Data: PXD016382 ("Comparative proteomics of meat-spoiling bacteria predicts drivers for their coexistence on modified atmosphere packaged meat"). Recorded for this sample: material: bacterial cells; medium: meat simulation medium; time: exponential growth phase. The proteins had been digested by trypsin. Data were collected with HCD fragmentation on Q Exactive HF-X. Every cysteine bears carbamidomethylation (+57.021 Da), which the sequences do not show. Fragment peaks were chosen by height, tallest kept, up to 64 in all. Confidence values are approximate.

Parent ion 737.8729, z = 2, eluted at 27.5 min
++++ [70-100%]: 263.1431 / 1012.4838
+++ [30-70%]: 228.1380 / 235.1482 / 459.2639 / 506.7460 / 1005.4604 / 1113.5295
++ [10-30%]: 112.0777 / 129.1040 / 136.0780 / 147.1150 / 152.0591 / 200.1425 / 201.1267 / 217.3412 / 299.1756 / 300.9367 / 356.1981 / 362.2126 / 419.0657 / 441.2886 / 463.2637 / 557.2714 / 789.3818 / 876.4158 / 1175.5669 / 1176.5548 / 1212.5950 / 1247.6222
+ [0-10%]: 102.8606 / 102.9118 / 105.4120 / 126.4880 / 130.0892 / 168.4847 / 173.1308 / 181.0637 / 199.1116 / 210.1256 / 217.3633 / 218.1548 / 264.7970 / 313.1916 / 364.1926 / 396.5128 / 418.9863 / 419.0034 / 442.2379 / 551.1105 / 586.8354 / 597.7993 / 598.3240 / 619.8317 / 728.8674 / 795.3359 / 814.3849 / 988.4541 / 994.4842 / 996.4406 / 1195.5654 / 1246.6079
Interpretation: VYVTPTETNHDAK - highly likely
Formula: C64H99N17O23
Calculated mass: 1473.7100 Da
Error: +14.4 ppm
Backbone bonds with an ion: 6 of 12
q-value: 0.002
Measured neutral mass: 1473.731 Da
Order taken from the database: V1-Y2, P5-T6, E7-D11
Interpreted peaks: 129.1040 = y1-H2O, 130.0892 = y1-NH3, 136.0780 = immonium Y, 147.1150 = y1, 199.1116 = int. TP, 200.1425 = y2-H2O, 201.1267 = y2-NH3, 218.1548 = y2, 235.1482 = a2, 263.1431 = b2, 362.2126 = b3, 364.1926 = int. YVT, 463.2637 = b4, 506.7460 = y9++, 557.2714 = y10++, 597.7993 = y11-H2O++, 728.8674 = p-H2O++, 814.3849 = y7, 1012.4838 = y9, 1113.5295 = y10, 1212.5950 = y11